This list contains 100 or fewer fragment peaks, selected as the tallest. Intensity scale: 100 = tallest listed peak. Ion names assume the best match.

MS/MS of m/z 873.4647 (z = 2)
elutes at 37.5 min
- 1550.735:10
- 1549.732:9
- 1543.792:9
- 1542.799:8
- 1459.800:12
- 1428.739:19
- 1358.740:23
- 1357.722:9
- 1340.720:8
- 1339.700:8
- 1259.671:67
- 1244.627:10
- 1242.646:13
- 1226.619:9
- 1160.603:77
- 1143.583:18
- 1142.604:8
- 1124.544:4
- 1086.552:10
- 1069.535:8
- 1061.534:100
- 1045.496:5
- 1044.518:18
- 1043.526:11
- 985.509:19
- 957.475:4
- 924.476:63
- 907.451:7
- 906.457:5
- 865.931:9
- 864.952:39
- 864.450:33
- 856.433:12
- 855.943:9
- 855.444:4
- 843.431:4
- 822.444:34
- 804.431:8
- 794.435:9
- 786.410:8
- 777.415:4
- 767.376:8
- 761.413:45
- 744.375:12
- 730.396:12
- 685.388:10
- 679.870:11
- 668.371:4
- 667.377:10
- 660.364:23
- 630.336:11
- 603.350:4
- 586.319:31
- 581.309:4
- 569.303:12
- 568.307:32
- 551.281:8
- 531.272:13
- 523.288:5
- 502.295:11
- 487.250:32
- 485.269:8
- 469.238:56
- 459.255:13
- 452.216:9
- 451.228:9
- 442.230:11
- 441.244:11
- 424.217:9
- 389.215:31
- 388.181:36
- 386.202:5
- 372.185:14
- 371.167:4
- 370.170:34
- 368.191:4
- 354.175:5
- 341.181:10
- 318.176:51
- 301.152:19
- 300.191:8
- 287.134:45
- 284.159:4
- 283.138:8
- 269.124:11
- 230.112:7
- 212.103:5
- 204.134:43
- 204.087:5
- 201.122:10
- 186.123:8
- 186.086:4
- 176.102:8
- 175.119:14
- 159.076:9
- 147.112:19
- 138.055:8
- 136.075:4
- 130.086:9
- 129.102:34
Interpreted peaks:
147.11	y1
204.13	y2
318.18	y3
389.22	y4
502.30	y5
603.35	y6
660.36	y7
761.41	y8
924.48	y9
1061.53	y10
531.27	y10^2
1160.60	y11
1259.67	y12
630.34	y12^2
1358.74	y13
679.87	y13^2
1459.80	y14
730.40	y14^2
794.44	y15^2
159.08	b2
287.13	b3
388.18	b4
487.25	b5
586.32	b6
685.39	b7
822.44	b8
985.51	b9
1086.55	b10
1143.58	b11
1244.63	b12
1357.72	b13
1428.74	b14
1542.80	b15
129.10	y1-18
130.09	y1-17
186.12	y2-18
301.15	y3-17
372.19	y4-17
485.27	y5-17
906.46	y9-18
907.45	y9-17
1043.53	y10-18
1044.52	y10-17
1142.60	y11-18
1242.65	y12-17
1340.72	y13-18
269.12	b3-18
370.17	b4-18
469.24	b5-18
568.31	b6-18
667.38	b7-18
804.43	b8-18
1069.54	b10-17
1226.62	b12-18
1339.70	b13-18
459.26	a5
864.45	p-18^2
864.95	p-17^2
186.09	internal GQ
201.12	internal TV
212.10	internal QT-18
230.11	internal QT
300.19	internal TVV
386.20	internal GQTV
136.08	immonium Y
1543.79	b15 isotope
Best match: TGQTVVVHYTGTLANGK [high]
Precursor error: +2.3 ppm
Share of listed intensity explained: 85%
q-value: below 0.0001

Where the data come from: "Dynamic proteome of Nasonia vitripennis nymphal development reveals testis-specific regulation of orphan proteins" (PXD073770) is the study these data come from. Taxon: Nasonia vitripennis. Cleavage enzyme: trypsin. Spectra from Q Exactive HF.